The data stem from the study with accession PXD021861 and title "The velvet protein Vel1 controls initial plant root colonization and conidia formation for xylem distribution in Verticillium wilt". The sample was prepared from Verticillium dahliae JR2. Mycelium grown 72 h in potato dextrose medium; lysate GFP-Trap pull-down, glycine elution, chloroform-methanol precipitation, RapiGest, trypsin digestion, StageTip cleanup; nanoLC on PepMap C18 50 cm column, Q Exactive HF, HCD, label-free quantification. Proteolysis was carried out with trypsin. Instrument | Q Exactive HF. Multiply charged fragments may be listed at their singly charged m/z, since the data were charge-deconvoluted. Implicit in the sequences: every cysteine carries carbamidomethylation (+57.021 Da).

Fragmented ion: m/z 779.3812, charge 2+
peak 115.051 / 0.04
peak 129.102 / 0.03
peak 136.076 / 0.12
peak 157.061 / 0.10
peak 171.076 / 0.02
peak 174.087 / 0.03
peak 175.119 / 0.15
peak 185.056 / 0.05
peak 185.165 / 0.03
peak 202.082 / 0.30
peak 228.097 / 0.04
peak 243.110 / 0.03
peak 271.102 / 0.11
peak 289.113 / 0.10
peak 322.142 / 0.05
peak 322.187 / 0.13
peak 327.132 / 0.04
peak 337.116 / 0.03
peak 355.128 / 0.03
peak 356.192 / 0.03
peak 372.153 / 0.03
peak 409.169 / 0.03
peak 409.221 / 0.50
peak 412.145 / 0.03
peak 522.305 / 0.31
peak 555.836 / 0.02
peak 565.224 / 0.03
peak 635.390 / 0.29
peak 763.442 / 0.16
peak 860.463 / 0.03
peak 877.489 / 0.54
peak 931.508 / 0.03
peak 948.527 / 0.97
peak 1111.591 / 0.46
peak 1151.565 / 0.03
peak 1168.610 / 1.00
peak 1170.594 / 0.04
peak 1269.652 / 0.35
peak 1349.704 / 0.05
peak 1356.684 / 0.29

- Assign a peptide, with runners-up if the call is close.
  SNSTGYANQLLSFR - 90%

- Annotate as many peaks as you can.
    136.076 Imm-Y
  174.087 a2
  175.119 y1
  185.056 b2-NH3
  202.082 b2
  243.110 internal NQ
  271.102 b3-H2O
  289.113 b3
  322.142 internal TGY
  322.187 y2
  356.192 internal NQL
  372.153 b4-H2O
  409.169 internal STGY
  409.221 y3
  522.305 y4
  635.390 y5
  763.442 y6
  860.463 y7-NH3
  877.489 y7
  931.508 y8-NH3
  948.527 y8
  1111.591 y9
  1168.610 y10
  1269.652 y11
  1356.684 y12